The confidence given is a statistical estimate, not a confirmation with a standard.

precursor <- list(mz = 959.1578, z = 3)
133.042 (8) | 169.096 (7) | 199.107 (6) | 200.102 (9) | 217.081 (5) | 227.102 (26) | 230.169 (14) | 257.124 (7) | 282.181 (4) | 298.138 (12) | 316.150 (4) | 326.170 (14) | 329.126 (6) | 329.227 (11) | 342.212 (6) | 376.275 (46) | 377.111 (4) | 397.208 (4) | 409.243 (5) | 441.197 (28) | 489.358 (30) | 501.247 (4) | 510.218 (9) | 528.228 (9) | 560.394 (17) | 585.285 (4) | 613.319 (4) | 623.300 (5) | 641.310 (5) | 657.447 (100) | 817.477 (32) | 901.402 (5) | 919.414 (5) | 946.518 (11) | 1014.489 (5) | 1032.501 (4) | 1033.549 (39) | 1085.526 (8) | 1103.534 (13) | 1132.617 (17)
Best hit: AQGIMTTDTLAPEVDSLVSEC(cam)PALK(tmt)
Confidence in the match: 0.99
Other candidates: nothing close
Molecular formula: C120[13C]4H208N29[15N]O43S2; Matched intensity: 95%; Bonds covered: 14 of 24; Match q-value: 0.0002; Protein: medium-chain acyl-CoA ligase (ACSM1, A0ABI7Z394); Position in protein: 159-183
Ions assigned: imm. C(cam) at 133.042; int AP at 169.096; int PE-CO at 199.107; b2 at 200.102; int TD at 217.081; int PE at 227.102; intact tag at 230.169; b3 at 257.124; int LAP at 282.181; int APE at 298.138; int DSL at 316.150; int PEV at 326.170; int C(cam)PA at 329.126; y4^2 at 329.227; y1 at 376.275; int SEC(cam) at 377.111; int APEV at 397.208; y5^2 at 409.243; int PEVD at 441.197; y2 at 489.358; b5 at 501.247; int PEVDS at 528.228; y3 at 560.394; int PEVDSL at 641.310; y4 at 657.447; y5 at 817.477; b9-H2O at 901.402; b9 at 919.414; y6 at 946.518; b10-H2O at 1014.489; b10 at 1032.501; y7 at 1033.549; b11-H2O at 1085.526; b11 at 1103.534; y8 at 1132.617

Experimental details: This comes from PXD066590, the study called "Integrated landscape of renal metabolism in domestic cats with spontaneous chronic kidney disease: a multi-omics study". Taxonomy: Felis catus. Recorded for this sample: material: kidney cortex. Proteins were subjected to digestion with trypsin. Run on Orbitrap Fusion Lumos.